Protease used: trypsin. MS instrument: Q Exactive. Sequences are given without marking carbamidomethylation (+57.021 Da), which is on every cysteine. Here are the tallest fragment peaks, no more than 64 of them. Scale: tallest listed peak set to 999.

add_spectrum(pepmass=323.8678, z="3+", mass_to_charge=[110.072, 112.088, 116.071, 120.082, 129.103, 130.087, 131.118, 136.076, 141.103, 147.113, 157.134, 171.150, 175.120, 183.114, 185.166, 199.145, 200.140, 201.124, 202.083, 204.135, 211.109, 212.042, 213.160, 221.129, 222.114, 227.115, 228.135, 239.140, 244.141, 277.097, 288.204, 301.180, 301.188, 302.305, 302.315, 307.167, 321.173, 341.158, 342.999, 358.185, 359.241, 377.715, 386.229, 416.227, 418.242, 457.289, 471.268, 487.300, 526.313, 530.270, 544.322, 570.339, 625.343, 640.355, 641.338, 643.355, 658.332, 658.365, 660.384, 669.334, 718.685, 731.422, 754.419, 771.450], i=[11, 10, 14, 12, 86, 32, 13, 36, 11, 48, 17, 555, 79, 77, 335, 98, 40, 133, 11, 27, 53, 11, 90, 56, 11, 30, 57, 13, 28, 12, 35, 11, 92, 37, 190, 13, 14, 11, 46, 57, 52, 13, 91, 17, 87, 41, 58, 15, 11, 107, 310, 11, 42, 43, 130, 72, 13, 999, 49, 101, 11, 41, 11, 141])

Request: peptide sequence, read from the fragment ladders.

Precursor (3+) at m/z 323.8678: neutral mass 968.582 Da.

The y ions, taken from the C-terminus, build up from water plus a proton (19.018):
y1 147.113: +128.095 = K
y2 204.135: +57.022 = G
y3 301.188: +97.053 = P
y4 457.289: +156.101 = R
y5 544.322: +87.033 = S
y6 658.365: +114.043 = N
y7 771.450: +113.085 = L/I
Whole peptide (MH+) minus the last y ion: 198.14 = possibly V + V

These singly charged ions give only part of the sequence: [gap 198.14]LNSRPGK. L stands for leucine or isoleucine, which have the same mass.

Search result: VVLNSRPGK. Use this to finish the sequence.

Gap 198.14 -> VV (198.137)
Whole peptide: calculated 968.577 Da, measured 968.582.

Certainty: near certain
Fragment assignments: y1 147.11, y2 204.14, y3 301.19, y4 457.29, y5 544.32, y6 658.37, y7 771.45, y7 2+ 386.23, b2 199.15, y1-H2O 129.10, y1-NH3 130.09, y5-H2O 526.31, y6-H2O 640.36, y6-NH3 641.34, y6-NH3 2+ 321.17, y7-NH3 754.42, y7-NH3 2+ 377.72, a2 171.15, internal VL-CO 185.17, internal LN-CO 200.14, internal NS 202.08, internal VL 213.16, internal LN 228.14, internal SR 244.14, internal NSR 358.19, internal LNSR 471.27, imm. R-NH3 112.09